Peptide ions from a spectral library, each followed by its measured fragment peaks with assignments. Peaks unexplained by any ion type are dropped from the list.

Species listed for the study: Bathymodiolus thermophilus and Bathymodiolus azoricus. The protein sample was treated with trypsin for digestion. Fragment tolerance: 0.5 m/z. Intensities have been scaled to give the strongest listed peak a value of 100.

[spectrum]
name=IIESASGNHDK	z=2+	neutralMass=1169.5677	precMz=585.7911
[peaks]
{227.16, 27} b2; {262.31, 13} y2; {329.39, 4} y6++; {356.33, 6} b3; {399.32, 11} y3; {463.95, 42} y9-H2O++; {472.86, 62} y9++; {514.41, 8} b5;
{520.38, 9} y10-H2O++; {529.46, 42} y10++; {570.40, 14} y5; {577.04, 75} parent-H2O++; {657.35, 39} y6; {728.40, 34} y7; {729.34, 4} y7 isotope; {798.35, 12} y8-NH3;
{799.22, 7} y8-NH3 isotope; {815.54, 69} y8; {816.51, 19} y8 isotope; {909.48, 10} b9; {944.49, 100} y9; {945.51, 36} y9 isotope; {1024.51, 9} b10; {1057.60, 5} y10;
{1058.72, 4} y10 isotope
Estimated confidence: very high, 99%

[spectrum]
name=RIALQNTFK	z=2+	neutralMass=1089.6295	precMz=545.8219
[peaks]
{276.33, 3} y2-H2O; {294.33, 11} y2; {341.36, 4} b3; {395.39, 6} y3; {399.54, 13} b7++; {454.43, 9} b4; {509.30, 4} y4; {537.09, 100} parent-H2O++;
{582.40, 16} b5; {583.36, 6} b5 isotope; {619.36, 3} y5-H2O; {696.50, 16} b6; {697.49, 7} b6 isotope; {750.46, 5} y6; {779.53, 10} b7-H2O; {797.51, 33} b7;
{798.49, 13} b7 isotope; {927.58, 3} b8-NH3; {934.64, 6} y8; {944.52, 32} b8; {945.48, 16} b8 isotope
Estimated confidence: very high, 99%

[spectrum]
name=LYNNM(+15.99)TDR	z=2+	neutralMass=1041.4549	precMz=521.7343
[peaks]
{249.27, 37} a2; {272.23, 5} y2-H2O; {277.18, 31} b2; {290.28, 4} y2; {383.88, 11} y6++; {391.34, 16} b3 or y3; {465.28, 22} y7++; {505.33, 21} b4;
{512.42, 60} parent-H2O++; {538.22, 11} y4; {652.31, 19} y5 or b5; {766.38, 100} y6; {767.37, 24} y6 isotope; {868.53, 5} b7
Estimated confidence: very high, 99%